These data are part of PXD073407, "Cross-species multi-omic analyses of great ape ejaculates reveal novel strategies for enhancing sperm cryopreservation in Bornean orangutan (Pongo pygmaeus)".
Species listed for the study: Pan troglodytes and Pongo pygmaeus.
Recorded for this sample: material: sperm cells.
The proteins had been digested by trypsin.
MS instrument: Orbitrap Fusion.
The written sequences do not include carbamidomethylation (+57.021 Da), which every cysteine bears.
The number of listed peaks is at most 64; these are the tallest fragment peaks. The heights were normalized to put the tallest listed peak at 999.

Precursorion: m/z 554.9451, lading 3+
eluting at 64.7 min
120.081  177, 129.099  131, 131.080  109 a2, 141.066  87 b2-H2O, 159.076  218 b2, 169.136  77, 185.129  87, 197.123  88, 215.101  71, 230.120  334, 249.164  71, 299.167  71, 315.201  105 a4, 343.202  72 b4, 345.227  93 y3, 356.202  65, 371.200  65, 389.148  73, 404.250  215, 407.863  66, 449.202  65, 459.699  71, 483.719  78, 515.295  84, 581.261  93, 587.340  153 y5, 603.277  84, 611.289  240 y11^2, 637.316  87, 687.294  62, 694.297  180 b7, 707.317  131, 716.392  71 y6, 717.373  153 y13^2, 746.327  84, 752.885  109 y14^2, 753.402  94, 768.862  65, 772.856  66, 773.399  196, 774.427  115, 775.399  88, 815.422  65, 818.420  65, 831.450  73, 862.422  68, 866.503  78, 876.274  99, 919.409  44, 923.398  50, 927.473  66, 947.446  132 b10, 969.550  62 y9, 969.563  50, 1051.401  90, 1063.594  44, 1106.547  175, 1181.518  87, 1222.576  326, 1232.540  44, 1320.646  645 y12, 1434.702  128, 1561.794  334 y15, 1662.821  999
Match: TGAIVDVPVGEELLGR plus a calcium ion in place of two protons (+37.947 Da), site not determined, 90%
Observed mass: 1661.813 Da